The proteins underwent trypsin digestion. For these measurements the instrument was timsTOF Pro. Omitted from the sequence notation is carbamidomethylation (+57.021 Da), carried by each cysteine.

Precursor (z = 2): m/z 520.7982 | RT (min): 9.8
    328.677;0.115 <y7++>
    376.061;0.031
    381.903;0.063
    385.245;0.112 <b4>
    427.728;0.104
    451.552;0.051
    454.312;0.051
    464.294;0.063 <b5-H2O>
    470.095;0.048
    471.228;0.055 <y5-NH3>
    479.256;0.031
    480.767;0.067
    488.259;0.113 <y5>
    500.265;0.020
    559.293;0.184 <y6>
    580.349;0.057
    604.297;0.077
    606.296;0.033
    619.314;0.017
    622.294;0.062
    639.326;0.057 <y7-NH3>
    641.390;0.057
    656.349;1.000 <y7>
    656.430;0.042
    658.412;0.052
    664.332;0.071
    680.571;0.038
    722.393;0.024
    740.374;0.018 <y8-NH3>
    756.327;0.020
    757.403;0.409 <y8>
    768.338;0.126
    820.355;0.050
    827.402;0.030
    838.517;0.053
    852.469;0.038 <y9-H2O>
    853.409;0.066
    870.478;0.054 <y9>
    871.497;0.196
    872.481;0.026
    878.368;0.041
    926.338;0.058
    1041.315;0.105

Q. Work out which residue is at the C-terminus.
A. The residue is arginine (R).

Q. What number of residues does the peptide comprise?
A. Peptide length = 11 residues.

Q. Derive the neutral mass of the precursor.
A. 1039.582 Da; that is (m/z − 1.00728) times 2.

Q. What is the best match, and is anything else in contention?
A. AVITPAGQAGR (high, 99%)

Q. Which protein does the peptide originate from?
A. PA domain-containing protein (AM587_10017215, A0A0W8AY60), residues 265 to 275 (not unique: other genes encoding it, 2).

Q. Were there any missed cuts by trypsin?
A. Missed cleavages: none.

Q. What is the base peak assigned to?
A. That's y7 at m/z 656.349, in other words the last 7 residues (PAGQAGR), charge 1+.

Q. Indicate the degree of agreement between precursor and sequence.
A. The calculated m/z equals 520.7960; accordingly, the error equals +4.2 ppm.